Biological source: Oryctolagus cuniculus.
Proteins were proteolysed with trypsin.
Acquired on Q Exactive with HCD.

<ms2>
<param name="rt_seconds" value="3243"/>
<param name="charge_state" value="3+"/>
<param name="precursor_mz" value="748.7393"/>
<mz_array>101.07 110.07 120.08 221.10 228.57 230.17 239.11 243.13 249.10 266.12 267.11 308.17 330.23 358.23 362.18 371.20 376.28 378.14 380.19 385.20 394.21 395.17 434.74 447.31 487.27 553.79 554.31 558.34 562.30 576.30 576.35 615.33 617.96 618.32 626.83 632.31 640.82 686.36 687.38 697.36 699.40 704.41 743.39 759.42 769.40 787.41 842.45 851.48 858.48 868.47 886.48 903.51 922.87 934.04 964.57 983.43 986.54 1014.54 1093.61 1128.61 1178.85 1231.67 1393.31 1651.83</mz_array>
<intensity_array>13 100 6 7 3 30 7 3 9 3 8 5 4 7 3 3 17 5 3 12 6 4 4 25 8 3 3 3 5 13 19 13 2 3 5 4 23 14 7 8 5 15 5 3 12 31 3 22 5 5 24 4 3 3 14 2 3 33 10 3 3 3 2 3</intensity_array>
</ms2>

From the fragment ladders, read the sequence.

Precursor at m/z 748.7393 and 3+, hence neutral mass 2243.196 Da.

Beginning at water plus a proton (19.018), read the y ions from the C-terminus:
y1 376.28: +357.26 = K(+229.16)
y2 447.31: +71.03 = A
y3 576.35: +129.04 = E
y4 704.41: +128.06 = Q
y5 851.48: +147.07 = F
y6 964.57: +113.09 = L/I
y7 1093.61: +129.04 = E
Gap from the last y ion to MH+: 1150.59 = an unresolved gap

We read the b series from the N-terminus, starting from a proton (1.007):
b1 358.23: +357.22 = Q with the terminal +229.16
b2 487.27: +129.04 = E
b3 615.33: +128.06 = Q
b4 686.36: +71.03 = A
b5 787.41: +101.05 = T
b6 886.48: +99.07 = V
b7 1014.54: +128.06 = Q

Between the cleavages of b 1014.54 and y 1093.61, by the precursor mass: 137.06 = H

[TMT6plex]-QEQATVQHELFQEAK[TMT6plex] matches; calculated mass 2243.195 Da. The steps do not tell L from I, so the letters chosen there are not shown by the ladders.

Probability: 99%
Identified fragments: 101.07 = immonium Q; 110.07 = immonium H; 120.08 = immonium F; 230.17 = tag ion; 239.11 = internal-HE-CO; 243.13 = internal-EL; 249.10 = internal-HE-H2O; 266.12 = internal-QH; 267.11 = internal-HE; 330.23 = a_1+; 358.23 = b_1+; 362.18 = internal-HEL-H2O; 376.28 = y_1+; 380.19 = internal-HEL; 395.17 = internal-QHE; 447.31 = y_2+; 487.27 = b_2+; 558.34 = y_3-H2O+; 576.30 = b_8++; 576.35 = y_3+; 615.33 = b_3+; 632.31 = b_9-NH3++; 640.82 = b_9++; 686.36 = b_4+; 687.38 = y_4-NH3+; 697.36 = b_10++; 704.41 = y_4+; 759.42 = a_5+; 769.40 = b_5-H2O+; 787.41 = b_5+; 851.48 = y_5+; 858.48 = a_6+; 868.47 = b_6-H2O+; 886.48 = b_6+; 964.57 = y_6+; 1014.54 = b_7+; 1093.61 = y_7+; 1651.83 = b_12-NH3+